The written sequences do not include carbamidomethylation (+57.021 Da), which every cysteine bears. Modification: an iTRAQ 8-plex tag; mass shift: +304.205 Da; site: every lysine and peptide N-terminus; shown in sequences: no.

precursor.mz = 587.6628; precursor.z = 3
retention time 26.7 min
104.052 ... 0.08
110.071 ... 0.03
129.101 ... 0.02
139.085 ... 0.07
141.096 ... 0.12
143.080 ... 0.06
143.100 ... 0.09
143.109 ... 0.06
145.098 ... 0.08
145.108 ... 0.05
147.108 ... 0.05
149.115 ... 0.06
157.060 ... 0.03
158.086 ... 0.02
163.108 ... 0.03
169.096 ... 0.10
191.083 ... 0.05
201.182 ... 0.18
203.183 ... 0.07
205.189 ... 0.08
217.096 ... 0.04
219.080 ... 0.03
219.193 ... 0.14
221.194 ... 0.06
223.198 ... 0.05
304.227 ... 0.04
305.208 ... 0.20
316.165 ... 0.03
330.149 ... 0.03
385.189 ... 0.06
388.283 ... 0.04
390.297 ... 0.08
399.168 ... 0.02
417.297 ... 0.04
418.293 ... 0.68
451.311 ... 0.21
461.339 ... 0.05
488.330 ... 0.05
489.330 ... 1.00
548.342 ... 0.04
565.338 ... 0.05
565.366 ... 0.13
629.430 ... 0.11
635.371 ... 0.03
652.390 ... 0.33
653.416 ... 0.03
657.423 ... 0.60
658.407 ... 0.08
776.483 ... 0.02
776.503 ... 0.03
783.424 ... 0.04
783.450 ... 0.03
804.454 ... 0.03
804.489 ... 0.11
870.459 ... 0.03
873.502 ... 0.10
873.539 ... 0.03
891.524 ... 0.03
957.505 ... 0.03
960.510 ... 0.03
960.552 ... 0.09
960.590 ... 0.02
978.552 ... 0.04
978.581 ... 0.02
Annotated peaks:
451.311 y1 +K
565.366 y2 +N
652.390 y3 +S
783.424 y4 +M
870.459 y5 +S
957.505 y6 +S
418.293 b1 +I
489.330 b2 +A
657.423 b4 +PA
804.489 b5 +F
891.524 b6 +S
978.552 b7 +S
548.342 y2-NH3
635.371 y3-NH3
873.502 b6-H2O
960.552 b7-H2O
390.297 a1
461.339 a2
169.096 internal AP
191.083 internal SM-CO
219.080 internal SM
316.165 internal PAF
104.052 M immonium
Assignment: IAPAFSSMSNK
Match confidence: almost certain
Chemical formula: C64[13C]14H129N19[15N]2O22S
Mass error: -4.9 ppm
Intensity explained: 62%
Species: Felis catus
Stretches of unproven order: P3-A4

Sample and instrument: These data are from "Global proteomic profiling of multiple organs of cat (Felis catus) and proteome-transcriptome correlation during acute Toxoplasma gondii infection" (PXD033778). In terms of species, the sample is from Felis catus. Sample details: time: 7 days post-infection. Proteolytic enzyme: trypsin. MS/MS acquired on TripleTOF 5600.